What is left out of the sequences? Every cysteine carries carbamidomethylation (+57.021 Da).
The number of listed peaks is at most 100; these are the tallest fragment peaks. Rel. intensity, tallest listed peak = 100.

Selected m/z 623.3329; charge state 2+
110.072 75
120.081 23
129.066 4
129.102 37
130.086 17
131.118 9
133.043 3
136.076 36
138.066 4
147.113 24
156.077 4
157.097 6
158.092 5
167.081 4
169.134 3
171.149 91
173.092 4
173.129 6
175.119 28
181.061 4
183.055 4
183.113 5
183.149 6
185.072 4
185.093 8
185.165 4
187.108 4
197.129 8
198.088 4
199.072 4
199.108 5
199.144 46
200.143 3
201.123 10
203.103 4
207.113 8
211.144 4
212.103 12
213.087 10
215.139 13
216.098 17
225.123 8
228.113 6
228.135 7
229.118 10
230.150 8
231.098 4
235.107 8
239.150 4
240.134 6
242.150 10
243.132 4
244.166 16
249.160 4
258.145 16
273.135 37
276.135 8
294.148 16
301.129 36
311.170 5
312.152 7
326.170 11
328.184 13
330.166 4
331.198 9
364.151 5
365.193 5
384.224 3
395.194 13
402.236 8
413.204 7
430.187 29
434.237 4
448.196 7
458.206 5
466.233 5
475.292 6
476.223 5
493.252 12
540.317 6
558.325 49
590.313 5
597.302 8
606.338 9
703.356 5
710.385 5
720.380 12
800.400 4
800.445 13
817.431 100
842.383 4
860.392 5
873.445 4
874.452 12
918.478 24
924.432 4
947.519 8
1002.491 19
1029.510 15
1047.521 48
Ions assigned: y1 +R 175.119, y2 +W(kyn) 365.193, y3 +Q 493.252, y4 +I 606.338, y5 +N 720.380, y6 +P 817.431, y7 +T 918.478, y8 +E 1047.521, b2 +VV 199.144, b3 +E 328.184, y1-NH3 158.092, y3-NH3 476.223, y5-NH3 703.356, y6-NH3 800.400, y8-H2O 1029.510, a2 171.149, int VET 330.166
Call: VVETPNIQW(kyn)R
Confidence: 90%
Explained intensity: 33% | Backbone bonds with an ion: 8 of 9 | Measured neutral mass: 1244.651 Da

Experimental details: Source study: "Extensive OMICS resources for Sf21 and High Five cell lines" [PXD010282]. Species in the dataset: Spodoptera frugiperda and Trichoplusia ni. Conditions of this sample: strain: Sf21; material: cells; extract: tryptic peptides, high pH reversed-phase prefractionated; method: MaxQuant Andromeda peak list, HCD FTMS. Protein cleavage by trypsin. Multiply charged fragments may be listed at their singly charged m/z, since the data were charge-deconvoluted.